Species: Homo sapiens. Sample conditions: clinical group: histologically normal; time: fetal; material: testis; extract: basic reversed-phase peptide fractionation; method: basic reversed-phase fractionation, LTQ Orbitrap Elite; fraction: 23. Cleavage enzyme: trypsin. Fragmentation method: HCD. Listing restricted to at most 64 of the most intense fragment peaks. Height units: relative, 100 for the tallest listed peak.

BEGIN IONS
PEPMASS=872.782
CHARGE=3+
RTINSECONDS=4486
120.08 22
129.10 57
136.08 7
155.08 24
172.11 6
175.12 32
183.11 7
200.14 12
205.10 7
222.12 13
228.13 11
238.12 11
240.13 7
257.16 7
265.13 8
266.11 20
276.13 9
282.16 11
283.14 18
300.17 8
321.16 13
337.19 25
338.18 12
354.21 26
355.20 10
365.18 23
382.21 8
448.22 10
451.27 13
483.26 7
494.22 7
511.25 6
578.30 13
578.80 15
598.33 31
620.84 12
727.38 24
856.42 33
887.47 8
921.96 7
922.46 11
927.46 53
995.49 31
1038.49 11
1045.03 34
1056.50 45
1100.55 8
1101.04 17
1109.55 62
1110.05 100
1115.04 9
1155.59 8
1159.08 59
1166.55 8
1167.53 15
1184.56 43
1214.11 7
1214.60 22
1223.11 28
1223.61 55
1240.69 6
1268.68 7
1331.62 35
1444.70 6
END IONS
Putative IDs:
- [Carbamyl]-KQVEVFRQNLFQEAEEFLYR 99%
PTMs: carbamylation on the N-terminus | Elemental formula: C119H178N32O35 | Calculated mass: 2615.3132 Da | Matched intensity: 76% | Backbone bonds with an ion: 17 of 19 | Protein match: Proteasome activator complex subunit 2 (PSME2, Q9UL46) | Protein positions: 15-34 | Protein's organism: Homo sapiens | Neutral mass: 2615.324 Da | Stretches of unproven order: R7-N9
Fragment assignments: 175.12 -> y1+; 338.18 -> y2+; 451.27 -> y3+; 598.33 -> y4+; 727.38 -> y5+; 856.42 -> y6+; 927.46 -> y7+; 1056.50 -> y8+; 1184.56 -> y9+; 1331.62 -> y10+; 1444.70 -> y11+; 921.96 -> y14++; 995.49 -> y15++; 1045.03 -> y16++; 1109.55 -> y17++; 1159.08 -> y18++; 1223.11 -> y19++; 172.11 -> b1+; 300.17 -> b2+; 321.16 -> y2-NH3+; 1038.49 -> y8-H2O+; 1166.55 -> y9-H2O+; 1167.53 -> y9-NH3+; 1100.55 -> y17-H2O++; 1101.04 -> y17-NH3++; 1214.11 -> y19-H2O++; 1214.60 -> y19-NH3++; 282.16 -> b2-H2O+; 283.14 -> b2-NH3+; 382.21 -> b3-NH3+; 511.25 -> b4-NH3+; 1155.59 -> b9-NH3+; 578.30 -> b9-NH3++; 1268.68 -> b10-NH3+; 200.14 -> int QV-CO; 228.13 -> int QV; 276.13 -> int FQ; 120.08 -> imm. F; 136.08 -> imm. Y; 578.80 -> b9-NH3++ 13C; 922.46 -> y14++ 13C; 1110.05 -> y17++ 13C; 1223.61 -> y19++ 13C